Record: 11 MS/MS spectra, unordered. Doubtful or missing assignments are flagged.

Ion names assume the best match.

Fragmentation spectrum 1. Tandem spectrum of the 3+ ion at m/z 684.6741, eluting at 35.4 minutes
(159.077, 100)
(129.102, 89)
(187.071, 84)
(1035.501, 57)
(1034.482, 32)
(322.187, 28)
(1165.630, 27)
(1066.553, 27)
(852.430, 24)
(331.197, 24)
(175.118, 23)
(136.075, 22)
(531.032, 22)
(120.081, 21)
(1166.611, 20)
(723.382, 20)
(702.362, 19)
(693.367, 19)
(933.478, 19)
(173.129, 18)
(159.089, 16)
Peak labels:
- 175.118: y1
- 322.187: y2
- 723.382: y6
- 852.430: y7
- 1066.553: y9
- 1165.630: y10
- 702.362: y12^2+
- 933.478: y16^2+
- 187.071: b2
- 693.367: y12-18^2+
- 159.077: a2
- 120.081: Imm-F
- 136.075: Imm-Y
Best candidate: DAGEYLHTVTLESGKEFR - 90%

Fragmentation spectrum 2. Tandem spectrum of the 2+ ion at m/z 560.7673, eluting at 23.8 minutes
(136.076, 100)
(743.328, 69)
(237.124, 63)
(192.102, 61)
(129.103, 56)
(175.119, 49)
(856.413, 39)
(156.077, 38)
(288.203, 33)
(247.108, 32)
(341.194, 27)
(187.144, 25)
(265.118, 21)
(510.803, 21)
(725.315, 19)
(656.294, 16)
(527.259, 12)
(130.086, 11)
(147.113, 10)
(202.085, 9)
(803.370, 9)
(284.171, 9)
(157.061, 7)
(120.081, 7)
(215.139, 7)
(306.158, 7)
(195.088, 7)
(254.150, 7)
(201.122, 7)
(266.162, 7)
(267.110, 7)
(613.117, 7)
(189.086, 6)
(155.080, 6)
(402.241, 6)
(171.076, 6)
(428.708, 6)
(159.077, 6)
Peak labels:
- 147.113: y1
- 284.171: y2
- 341.194: y3
- 527.259: y5
- 656.294: y6
- 743.328: y7
- 856.413: y8
- 428.708: y8^2+
- 265.118: b2
- 129.103: y1-18
- 130.086: y1-17
- 266.162: y2-18
- 725.315: y7-18
- 247.108: b2-18
- 237.124: a2
- 187.144: internal-TI-28
- 195.088: internal-GH
- 201.122: internal-IS
- 215.139: internal-TI
- 136.076: Imm-Y
Best candidate: YTISEADGHK - 99%

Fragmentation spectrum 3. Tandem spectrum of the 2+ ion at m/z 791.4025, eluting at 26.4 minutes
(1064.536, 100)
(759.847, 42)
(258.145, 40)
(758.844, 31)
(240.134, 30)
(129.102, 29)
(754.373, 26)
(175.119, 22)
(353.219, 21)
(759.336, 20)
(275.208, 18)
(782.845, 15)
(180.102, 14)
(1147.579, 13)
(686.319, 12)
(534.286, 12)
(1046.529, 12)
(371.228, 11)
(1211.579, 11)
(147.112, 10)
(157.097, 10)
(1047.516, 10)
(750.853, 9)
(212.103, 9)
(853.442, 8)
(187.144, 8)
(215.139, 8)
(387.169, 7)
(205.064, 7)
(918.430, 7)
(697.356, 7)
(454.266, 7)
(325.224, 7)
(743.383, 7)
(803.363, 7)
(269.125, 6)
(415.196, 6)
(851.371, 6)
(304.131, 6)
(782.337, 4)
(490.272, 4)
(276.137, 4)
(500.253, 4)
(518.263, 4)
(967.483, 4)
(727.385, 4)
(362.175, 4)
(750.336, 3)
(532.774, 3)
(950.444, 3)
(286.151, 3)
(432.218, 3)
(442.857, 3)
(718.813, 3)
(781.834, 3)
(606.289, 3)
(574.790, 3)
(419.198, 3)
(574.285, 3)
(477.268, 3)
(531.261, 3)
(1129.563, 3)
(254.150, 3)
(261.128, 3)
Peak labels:
- 147.112: y1
- 275.208: y2
- 477.268: y4
- 534.286: y5
- 697.356: y6
- 754.373: y7
- 853.442: y8
- 967.483: y9
- 1064.536: y10
- 532.774: y10^2+
- 1211.579: y11
- 606.289: y11^2+
- 157.097: b2
- 258.145: b3
- 371.228: b4
- 518.263: b5
- 950.444: y9-17
- 1046.529: y10-18
- 1047.516: y10-17
- 1147.579: y11-64
- 240.134: b3-18
- 353.219: b4-18
- 454.266: b5-64
- 500.253: b5-18
- 129.102: a2
- 490.272: a5
- 187.144: internal-TL-28
- 212.103: internal-PN
- 215.139: internal-TL
- 261.128: internal-LM[Oxidation]
- 362.175: internal-TLM[Oxidation]
Best candidate: GVTLM[Oxidation]PNVGYGSDKK - 99%

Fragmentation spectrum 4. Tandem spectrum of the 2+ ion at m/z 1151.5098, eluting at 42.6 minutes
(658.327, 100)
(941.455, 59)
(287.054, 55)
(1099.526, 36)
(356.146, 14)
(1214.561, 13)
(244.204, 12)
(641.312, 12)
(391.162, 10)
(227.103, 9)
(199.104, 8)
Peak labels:
- 658.327: y6
- 941.455: y8
- 1099.526: y10
- 1214.561: y11
- 641.312: y6-17
- 227.103: internal-PE
- 356.146: internal-PEE
Best candidate: IPEEGWTM[Oxidation]QDGTPWPGNNTR - 60%

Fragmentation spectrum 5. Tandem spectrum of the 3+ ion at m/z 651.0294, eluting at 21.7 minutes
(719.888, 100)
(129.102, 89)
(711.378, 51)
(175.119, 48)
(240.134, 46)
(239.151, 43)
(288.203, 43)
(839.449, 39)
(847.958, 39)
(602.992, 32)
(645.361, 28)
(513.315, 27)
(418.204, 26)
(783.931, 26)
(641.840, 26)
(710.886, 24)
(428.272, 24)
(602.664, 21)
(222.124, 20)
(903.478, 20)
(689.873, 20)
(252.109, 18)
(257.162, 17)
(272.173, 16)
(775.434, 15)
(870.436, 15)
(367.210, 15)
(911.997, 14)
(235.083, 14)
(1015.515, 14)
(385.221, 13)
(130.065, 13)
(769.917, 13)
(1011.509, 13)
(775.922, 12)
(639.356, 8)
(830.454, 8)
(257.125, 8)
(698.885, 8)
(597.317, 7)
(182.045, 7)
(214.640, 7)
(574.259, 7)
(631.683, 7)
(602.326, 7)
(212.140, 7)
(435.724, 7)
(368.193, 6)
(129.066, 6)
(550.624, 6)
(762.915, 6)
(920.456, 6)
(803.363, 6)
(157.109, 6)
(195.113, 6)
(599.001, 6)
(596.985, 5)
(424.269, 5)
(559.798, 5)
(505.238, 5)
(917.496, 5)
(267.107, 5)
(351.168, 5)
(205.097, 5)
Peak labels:
- 175.119: y1
- 272.173: y2
- 428.272: y3
- 214.640: y3^2+
- 1015.515: y10
- 719.888: y14^2+
- 783.931: y15^2+
- 847.958: y16^2+
- 911.997: y17^2+
- 257.162: b2
- 385.221: b3
- 513.315: b4
- 157.109: y1-18
- 710.886: y14-18^2+
- 711.378: y14-17^2+
- 775.434: y15-17^2+
- 839.449: y16-17^2+
- 903.478: y17-17^2+
- 239.151: b2-18
- 240.134: b2-17
- 367.210: b3-18
- 368.193: b3-17
- 639.356: b12-17^2+
- 645.361: precursor-17^3+
- 205.097: internal-FG
- 257.125: internal-QQ
- 424.269: internal-PLGR
Best candidate: KQQKPLGRPFGGGGDRPR - 90%

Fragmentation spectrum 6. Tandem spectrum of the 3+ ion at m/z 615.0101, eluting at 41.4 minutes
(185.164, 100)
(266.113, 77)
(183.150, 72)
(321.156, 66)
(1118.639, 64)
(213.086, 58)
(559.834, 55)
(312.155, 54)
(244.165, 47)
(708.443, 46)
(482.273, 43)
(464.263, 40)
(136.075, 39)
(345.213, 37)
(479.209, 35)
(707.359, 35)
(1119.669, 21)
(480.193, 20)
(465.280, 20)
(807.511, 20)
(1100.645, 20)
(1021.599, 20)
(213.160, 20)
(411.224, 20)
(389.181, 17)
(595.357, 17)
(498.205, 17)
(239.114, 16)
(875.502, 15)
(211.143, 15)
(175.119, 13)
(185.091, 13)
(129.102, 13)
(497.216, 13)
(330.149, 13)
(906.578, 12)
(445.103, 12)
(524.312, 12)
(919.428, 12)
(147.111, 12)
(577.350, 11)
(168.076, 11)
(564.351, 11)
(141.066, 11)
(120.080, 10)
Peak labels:
- 147.111: y1
- 244.165: y2
- 345.213: y3
- 482.273: y4
- 595.357: y5
- 708.443: y6
- 807.511: y7
- 906.578: y8
- 1021.599: y9
- 559.834: y10^2+
- 129.102: y1-18
- 464.263: y4-18
- 577.350: y5-18
- 1100.645: y10-18
- 168.076: b2-18
- 266.113: b3-17
- 497.216: b5-18
- 498.205: b5-17
- 707.359: b7-18
- 919.428: b9-18
- 183.150: internal-PL-28
- 185.091: internal-PD-28
- 185.164: internal-VI-28
- 211.143: internal-PL
- 213.086: internal-PD
- 213.160: internal-VI
- 239.114: internal-HT
- 312.155: internal-PDV
- 330.149: internal-PMT
- 411.224: internal-PDVV
- 465.280: internal-IIHT
- 524.312: internal-PDVVI
Best candidate: QGPMTPLPDVVIIHTPK - 99%

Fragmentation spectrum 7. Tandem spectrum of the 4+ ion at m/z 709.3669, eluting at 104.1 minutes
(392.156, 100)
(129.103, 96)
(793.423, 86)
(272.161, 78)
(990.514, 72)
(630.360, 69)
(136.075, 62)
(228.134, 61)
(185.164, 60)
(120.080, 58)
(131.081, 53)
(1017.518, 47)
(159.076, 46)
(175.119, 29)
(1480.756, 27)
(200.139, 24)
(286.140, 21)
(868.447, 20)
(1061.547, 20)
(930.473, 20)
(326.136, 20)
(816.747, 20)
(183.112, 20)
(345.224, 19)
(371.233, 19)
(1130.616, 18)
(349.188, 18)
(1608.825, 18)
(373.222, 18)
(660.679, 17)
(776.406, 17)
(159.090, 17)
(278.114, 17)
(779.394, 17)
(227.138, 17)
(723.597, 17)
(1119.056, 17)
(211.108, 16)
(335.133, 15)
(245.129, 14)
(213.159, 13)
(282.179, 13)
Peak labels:
- 175.119: y1
- 345.224: y3
- 630.360: y6
- 793.423: y7
- 930.473: y8
- 1017.518: y9
- 1130.616: y10
- 868.447: y14^2+
- 990.514: y16^2+
- 660.679: y16^3+
- 1061.547: y18^2+
- 1119.056: y19^2+
- 779.394: y20^3+
- 159.076: b2
- 272.161: b3
- 371.233: b4
- 776.406: y7-17
- 131.081: a2
- 185.164: internal-IV-28
- 200.139: internal-VQ-28
- 213.159: internal-IV
- 228.134: internal-VQ
- 245.129: internal-PF
- 286.140: internal-VDA
- 373.222: internal-PFK
- 120.080: Imm-F
- 136.075: Imm-Y
- 159.090: Imm-W
Best candidate: SAIVQVDAAPFKQWYLSHYGVELGR - 90%

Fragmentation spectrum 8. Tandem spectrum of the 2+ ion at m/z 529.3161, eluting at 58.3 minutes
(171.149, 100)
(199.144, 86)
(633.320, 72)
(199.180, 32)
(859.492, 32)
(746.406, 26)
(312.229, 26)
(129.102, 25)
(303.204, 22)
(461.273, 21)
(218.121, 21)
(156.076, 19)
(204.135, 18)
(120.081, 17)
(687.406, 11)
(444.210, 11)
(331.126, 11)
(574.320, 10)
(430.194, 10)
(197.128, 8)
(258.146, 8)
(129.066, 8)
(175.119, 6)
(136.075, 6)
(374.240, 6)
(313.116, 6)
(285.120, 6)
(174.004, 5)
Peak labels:
- 204.135: y2
- 303.204: y3
- 374.240: y4
- 461.273: y5
- 633.320: y7
- 746.406: y8
- 859.492: y9
- 199.144: b2
- 312.229: b3
- 129.102: y1-18
- 171.149: a2
- 258.146: internal-SAV
- 331.126: internal-GDSA
Best candidate: VVLIGDSAVGK - 99%

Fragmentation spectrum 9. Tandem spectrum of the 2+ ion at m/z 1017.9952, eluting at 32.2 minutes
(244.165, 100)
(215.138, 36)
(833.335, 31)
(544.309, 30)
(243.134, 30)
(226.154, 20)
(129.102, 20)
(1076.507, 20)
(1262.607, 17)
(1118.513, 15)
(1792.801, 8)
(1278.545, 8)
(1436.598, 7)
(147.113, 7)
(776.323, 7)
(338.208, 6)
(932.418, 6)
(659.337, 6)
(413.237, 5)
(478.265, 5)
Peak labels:
- 147.113: y1
- 244.165: y2
- 544.309: y5
- 659.337: y6
- 1076.507: y10
- 1262.607: y12
- 243.134: b2
- 413.237: b4
- 129.102: y1-18
- 226.154: y2-18
- 338.208: b3-18
- 215.138: a2
Best candidate: EILGTC[Carbamidomethyl]VSVGC[Carbamidomethyl]TVDGKDPK - 90%

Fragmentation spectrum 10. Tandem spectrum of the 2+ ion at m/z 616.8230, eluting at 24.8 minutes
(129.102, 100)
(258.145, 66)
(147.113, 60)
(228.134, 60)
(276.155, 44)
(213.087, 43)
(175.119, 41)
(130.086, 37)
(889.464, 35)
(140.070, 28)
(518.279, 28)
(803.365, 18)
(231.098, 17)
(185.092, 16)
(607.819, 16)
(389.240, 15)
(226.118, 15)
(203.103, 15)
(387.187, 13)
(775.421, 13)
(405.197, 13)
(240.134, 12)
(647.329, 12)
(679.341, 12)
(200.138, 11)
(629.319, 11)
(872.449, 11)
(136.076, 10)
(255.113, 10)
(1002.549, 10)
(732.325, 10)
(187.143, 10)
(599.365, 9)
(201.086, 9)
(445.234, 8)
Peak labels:
- 147.113: y1
- 276.155: y2
- 405.197: y3
- 518.279: y4
- 647.329: y5
- 775.421: y6
- 889.464: y7
- 445.234: y7^2+
- 1002.549: y8
- 231.098: b2
- 129.102: y1-18
- 130.086: y1-17
- 258.145: y2-18
- 387.187: y3-18
- 629.319: y5-18
- 213.087: b2-18
- 203.103: a2
- 607.819: precursor-18^2+
- 200.138: internal-IN-28
- 228.134: internal-IN
Best candidate: ETINKEIEEK - 99%

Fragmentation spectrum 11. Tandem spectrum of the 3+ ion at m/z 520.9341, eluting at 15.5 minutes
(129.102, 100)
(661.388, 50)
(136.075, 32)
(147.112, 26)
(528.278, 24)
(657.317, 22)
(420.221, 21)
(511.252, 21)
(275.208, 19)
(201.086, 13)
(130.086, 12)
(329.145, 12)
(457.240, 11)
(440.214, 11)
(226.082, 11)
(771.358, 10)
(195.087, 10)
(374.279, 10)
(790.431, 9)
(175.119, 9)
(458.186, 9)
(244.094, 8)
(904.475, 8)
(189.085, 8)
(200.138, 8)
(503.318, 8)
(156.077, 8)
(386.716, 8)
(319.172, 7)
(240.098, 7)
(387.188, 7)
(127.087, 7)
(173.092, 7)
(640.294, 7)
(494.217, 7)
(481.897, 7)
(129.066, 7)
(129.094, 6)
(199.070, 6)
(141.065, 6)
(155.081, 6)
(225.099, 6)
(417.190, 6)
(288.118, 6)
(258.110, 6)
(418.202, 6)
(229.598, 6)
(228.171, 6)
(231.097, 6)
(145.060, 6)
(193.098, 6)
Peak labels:
- 147.112: y1
- 275.208: y2
- 374.279: y3
- 503.318: y4
- 661.388: y6
- 790.431: y7
- 904.475: y8
- 200.138: b2
- 457.240: b4
- 528.278: b5
- 657.317: b6
- 771.358: b7
- 129.102: y1-18
- 130.086: y1-17
- 386.716: y7-18^2+
- 440.214: b4-17
- 511.252: b5-17
- 640.294: b6-17
- 173.092: internal-AE-28
- 201.086: internal-AE
- 226.082: internal-EN-18
- 228.171: internal-VK
- 231.097: internal-TE
- 240.098: internal-EQ-18
- 244.094: internal-EN
- 258.110: internal-EQ
- 288.118: internal-EGT
- 329.145: internal-AEQ
- 387.188: internal-GTEV
- 458.186: internal-EQAE
Best candidate: KAEQAENEGTEVKK - 99%

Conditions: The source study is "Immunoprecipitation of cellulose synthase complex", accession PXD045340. The sample was sourced from Arabidopsis thaliana. The sample: material: seedlings; genotype: expressing LTi6b-GFP; treatment: control bait LTi6b-GFP; time: 10 days old; extract: GFP-Trap immunoprecipitation, on-bead trypsin digest. Cleaved with trypsin. Instrument and fragmentation method: Q Exactive, HCD.